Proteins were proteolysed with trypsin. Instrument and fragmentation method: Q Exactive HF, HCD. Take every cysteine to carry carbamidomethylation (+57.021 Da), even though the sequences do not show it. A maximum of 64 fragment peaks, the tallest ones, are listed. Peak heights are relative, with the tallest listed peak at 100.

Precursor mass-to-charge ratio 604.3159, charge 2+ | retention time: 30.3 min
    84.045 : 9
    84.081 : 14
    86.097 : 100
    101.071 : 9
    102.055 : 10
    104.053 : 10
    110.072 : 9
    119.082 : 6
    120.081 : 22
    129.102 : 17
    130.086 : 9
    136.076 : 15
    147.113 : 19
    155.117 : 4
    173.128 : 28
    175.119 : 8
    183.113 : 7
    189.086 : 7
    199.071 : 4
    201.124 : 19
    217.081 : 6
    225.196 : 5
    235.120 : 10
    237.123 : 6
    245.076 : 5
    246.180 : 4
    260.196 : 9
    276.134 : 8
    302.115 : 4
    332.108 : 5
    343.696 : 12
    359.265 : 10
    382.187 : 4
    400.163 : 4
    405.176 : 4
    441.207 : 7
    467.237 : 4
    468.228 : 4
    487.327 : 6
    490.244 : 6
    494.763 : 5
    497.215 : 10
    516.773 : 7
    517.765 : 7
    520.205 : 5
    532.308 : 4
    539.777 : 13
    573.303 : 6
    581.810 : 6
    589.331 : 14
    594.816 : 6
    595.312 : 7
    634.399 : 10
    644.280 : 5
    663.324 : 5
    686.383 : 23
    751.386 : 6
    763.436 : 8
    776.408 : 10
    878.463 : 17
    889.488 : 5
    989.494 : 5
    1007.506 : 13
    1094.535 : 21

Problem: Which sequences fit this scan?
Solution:
* LSEDEFQVLK (0.99)

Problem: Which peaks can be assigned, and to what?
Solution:
imm. E-H2O	84.045
imm. K-NH3	84.081
imm. L/I	86.097
imm. Q	101.071
imm. E	102.055
imm. F	120.081
y_1-H2O	129.102
y_1-NH3	130.086
y_1	147.113
a_2	173.128
b_2-H2O	183.113
internal SE-CO	189.086
internal SE-H2O	199.071
b_2	201.124
internal SE	217.081
internal ED	245.076
y_2	260.196
internal FQ	276.134
internal SED	332.108
y_3	359.265
internal EFQ	405.176
y_4	487.327
internal DEFQ	520.205
precursor-H2O(2+)	595.312
y_5	634.399
y_6	763.436
y_7	878.463
y_8-H2O	989.494
y_8	1007.506
y_9	1094.535

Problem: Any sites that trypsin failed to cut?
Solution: It has none.